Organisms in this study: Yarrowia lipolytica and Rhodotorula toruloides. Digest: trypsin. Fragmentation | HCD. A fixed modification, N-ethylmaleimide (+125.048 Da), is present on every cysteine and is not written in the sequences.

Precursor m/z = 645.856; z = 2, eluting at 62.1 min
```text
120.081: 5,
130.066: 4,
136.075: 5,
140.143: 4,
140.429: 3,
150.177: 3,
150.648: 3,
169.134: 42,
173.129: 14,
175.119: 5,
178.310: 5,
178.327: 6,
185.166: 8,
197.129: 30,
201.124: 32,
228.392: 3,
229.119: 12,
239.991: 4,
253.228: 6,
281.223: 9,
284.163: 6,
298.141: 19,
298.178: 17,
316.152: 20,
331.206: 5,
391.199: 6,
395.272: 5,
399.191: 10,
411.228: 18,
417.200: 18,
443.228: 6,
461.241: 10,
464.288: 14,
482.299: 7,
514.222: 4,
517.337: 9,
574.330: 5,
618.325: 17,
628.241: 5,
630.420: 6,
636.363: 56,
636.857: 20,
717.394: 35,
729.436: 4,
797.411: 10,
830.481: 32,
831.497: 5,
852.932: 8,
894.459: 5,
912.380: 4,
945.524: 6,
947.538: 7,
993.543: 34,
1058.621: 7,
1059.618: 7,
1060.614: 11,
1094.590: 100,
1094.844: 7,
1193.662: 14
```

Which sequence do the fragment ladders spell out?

The precursor appears at m/z 645.856 with charge 2+; its neutral mass is 1289.697 Da.

y ladder from the C-terminus, baseline water + proton = 19.018:
y1 175.119: +156.101 = R
y3 391.199: +216.080 = tentatively D + T, or E + S, order unknown
y5 618.325: +227.126 = tentatively A + R, or L/I + N, or Q + V, order unknown
y6 717.394: +99.069 = V
y7 830.481: +113.087 = L/I
y8 993.543: +163.062 = Y
y9 1094.590: +101.047 = T
y10 1193.662: +99.072 = V
Going from the last y ion to the whole peptide (MH+): 97.04 = P

b ions, from the N-terminus, starting at a proton (1.007):
b2 197.129: +196.122 = tentatively P + V, order unknown
b3 298.178: +101.049 = T
b4 461.241: +163.063 = Y
b5 574.330: +113.089 = L/I

Combined: PVTYLV<227.126><216.080>R. These steps give only the mass of each gap. Any L could be I.

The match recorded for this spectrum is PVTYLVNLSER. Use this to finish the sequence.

The gap of 227.126 is NL, calculated 227.127.
The gap of 216.080 is SE, calculated 216.075.
Whole peptide: calculated 1289.698 Da, measured 1289.697.

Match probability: 99%
Fragment ions:
* 136.08 = imm. Y
* 169.13 = a2
* 173.13 = VT-CO internal
* 175.12 = y1
* 197.13 = b2
* 201.12 = VT internal
* 298.18 = b3
* 391.20 = y3
* 443.23 = b4-H2O
* 461.24 = b4
* 574.33 = b5
* 618.33 = y5
* 636.86 = precursor-H2O 2+
* 717.39 = y6
* 830.48 = y7
* 993.54 = y8
* 1094.59 = y9
* 1193.66 = y10